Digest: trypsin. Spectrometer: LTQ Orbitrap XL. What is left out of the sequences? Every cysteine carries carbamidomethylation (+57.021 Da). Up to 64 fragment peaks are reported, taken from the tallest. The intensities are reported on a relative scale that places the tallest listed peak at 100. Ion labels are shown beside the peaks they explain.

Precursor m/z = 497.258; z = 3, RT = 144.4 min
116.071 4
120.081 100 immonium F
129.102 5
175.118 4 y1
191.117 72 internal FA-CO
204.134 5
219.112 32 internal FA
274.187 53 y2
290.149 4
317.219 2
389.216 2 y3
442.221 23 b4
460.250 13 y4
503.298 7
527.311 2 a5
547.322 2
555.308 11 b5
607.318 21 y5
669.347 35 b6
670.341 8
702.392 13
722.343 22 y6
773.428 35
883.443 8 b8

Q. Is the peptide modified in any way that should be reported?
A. No, none to report.

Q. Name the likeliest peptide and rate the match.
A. RPGMINVDFADVR
Estimated probability: 99%
Other possibilities: none

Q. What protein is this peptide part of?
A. Cell division protein FtsZ (ftsZ, Q59692), residues 203 to 215.

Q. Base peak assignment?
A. m/z 120.081 = immonium F; the immonium ion of phenylalanine.